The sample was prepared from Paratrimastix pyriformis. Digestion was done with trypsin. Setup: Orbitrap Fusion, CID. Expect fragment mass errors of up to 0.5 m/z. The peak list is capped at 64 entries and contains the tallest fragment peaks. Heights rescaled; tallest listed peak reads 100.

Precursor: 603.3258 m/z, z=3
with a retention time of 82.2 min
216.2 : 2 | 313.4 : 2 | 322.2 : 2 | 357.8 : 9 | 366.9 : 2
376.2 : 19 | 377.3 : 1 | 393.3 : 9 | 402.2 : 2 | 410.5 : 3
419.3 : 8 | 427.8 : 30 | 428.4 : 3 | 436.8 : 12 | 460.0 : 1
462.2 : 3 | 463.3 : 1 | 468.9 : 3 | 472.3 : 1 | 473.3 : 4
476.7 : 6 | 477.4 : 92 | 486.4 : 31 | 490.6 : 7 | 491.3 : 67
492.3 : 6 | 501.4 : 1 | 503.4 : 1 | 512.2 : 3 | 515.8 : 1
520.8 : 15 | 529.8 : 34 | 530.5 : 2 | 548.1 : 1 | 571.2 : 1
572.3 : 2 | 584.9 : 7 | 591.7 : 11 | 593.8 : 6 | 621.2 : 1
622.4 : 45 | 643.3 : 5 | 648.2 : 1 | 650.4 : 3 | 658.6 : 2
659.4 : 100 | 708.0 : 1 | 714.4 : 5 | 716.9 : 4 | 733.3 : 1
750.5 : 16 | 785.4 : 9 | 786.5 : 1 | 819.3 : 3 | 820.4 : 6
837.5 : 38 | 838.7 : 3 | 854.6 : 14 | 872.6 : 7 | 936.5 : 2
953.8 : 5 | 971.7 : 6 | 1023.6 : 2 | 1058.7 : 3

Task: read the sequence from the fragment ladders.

Precursor neutral mass is 1806.956 Da (m/z 603.3258, charge state 3+).

y-ion series, C-terminus onward, starting at 19.018 (water plus a proton):
y1 376.2: +357.2 = K(+229.16)
y2 491.3: +115.1 = D
y3 622.4: +131.1 = M
y4 750.5: +128.1 = Q
y5 837.5: +87.0 = S
Step from the last y ion to MH+: 970.5 = a stretch that the mass alone does not identify

The b series goes from the N-terminus, and its starting value is a proton (1.007):
b? 572.3: +571.3 = tentatively R + W, after taking off the terminal +229.16, order unknown
b? 643.3: +71.0 = A
b? 714.4: +71.1 = A
b? 785.4: +71.0 = A
b? 872.6: +87.2 = S
b? 971.7: +99.1 = V
b? 1058.7: +87.0 = S

Partial sequence: [gap 571.3]AAASVSQMDK[TMT6plex].

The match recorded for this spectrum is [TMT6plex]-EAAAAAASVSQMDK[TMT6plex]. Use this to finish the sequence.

[TMT6plex]-EAAA weighs 571.317, for the gap of 571.3.
The peptide's calculated mass is 1806.955 Da.

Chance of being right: 99%
Annotation: [(376.2, "y1"), (491.3, "y2"), (622.4, "y3"), (750.5, "y4"), (837.5, "y5"), (419.3, "y5++"), (468.9, "y6++"), (572.3, "b4"), (643.3, "b5"), (714.4, "b6"), (357.8, "b6++"), (785.4, "b7"), (393.3, "b7++"), (872.6, "b8"), (436.8, "b8++"), (971.7, "b9"), (486.4, "b9++"), (1058.7, "b10"), (529.8, "b10++"), (593.8, "b11++"), (659.4, "b12++"), (820.4, "y5-NH3"), (854.6, "b8-H2O"), (427.8, "b8-H2O++"), (477.4, "b9-H2O++"), (520.8, "b10-H2O++"), (584.9, "b11-H2O++"), (650.4, "b12-H2O++"), (402.2, "a2"), (377.3, "y1 isotope"), (492.3, "y2 isotope"), (786.5, "b7 isotope")]